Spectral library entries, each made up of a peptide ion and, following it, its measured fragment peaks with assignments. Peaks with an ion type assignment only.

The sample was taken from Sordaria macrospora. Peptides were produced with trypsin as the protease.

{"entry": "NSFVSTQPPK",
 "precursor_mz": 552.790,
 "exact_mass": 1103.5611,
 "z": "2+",
 "peak_mz": [84.05, 84.08, 87.06, 101.07, 120.08, 129.10, 147.11, 174.09, 202.08, 207.11, 235.11, 244.17, 321.15, 323.21, 331.14, 332.12, 341.22, 349.15, 452.25, 543.79, 570.32, 657.36, 756.42, 903.49],
 "RelativeIntensity": [6.7, 7.5, 7.1, 7.0, 54.0, 27.0, 5.5, 21.9, 22.7, 7.4, 4.0, 10.5, 2.7, 4.5, 12.5, 9.5, 100.0, 34.2, 4.5, 7.8, 5.2, 53.8, 42.5, 21.5],
 "ann": ["immonium Q-NH3", "immonium K-NH3", "a_1+", "immonium Q", "immonium F", "y_1-H2O+", "y_1+", "a_2+", "b_2+", "int SF-CO", "int SF", "y_2+", "a_3+", "y_3-H2O+", "b_3-H2O+", "b_3-NH3+", "y_3+", "b_3+", "y_8++", "parent-H2O++", "y_5+", "y_6+", "y_7+", "y_8+"]}
Conf.: secure, 99%